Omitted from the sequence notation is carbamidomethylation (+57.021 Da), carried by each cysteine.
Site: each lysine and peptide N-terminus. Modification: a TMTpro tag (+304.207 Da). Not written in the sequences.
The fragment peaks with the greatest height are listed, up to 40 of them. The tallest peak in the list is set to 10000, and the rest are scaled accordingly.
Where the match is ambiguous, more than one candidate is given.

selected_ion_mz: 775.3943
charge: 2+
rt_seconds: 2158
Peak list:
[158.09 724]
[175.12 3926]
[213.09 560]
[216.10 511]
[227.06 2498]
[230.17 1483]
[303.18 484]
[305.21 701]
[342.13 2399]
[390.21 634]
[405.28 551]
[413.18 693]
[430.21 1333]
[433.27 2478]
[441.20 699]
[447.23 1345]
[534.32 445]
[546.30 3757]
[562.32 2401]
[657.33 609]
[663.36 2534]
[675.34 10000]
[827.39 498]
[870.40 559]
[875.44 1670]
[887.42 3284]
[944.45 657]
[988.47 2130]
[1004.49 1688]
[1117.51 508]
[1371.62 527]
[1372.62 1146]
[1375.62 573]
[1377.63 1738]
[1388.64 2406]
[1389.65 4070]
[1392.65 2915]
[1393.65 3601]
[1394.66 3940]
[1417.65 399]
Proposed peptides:
#1 QETPDEVGSQR (prob. 99%)
Mods: only the fixed ones
Chemical formula: C57[13C]7H105N17[15N]2O25
Explained intensity: 63%
Order not shown by the fragments: P4-D5
Peak identities: 175.12 -> y1, 303.18 -> y2, 390.21 -> y3, 447.23 -> y4, 546.30 -> y5, 675.34 -> y6, 887.42 -> y8, 988.47 -> y9, 1117.51 -> y10, 433.27 -> b1, 562.32 -> b2, 663.36 -> b3, 875.44 -> b5, 1004.49 -> b6, 158.09 -> y1-NH3, 430.21 -> y4-NH3, 657.33 -> y6-H2O, 870.40 -> y8-NH3, 405.28 -> a1, 534.32 -> a2, 213.09 -> internal PD, 216.10 -> internal SQ, 342.13 -> internal PDE, 441.20 -> internal PDEV, 305.21 -> cleaved tag

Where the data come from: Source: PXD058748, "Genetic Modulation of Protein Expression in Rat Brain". Organism of origin: Rattus norvegicus. Sample conditions: material: whole brain. The sample was digested using trypsin. Measured on Orbitrap Fusion (HCD).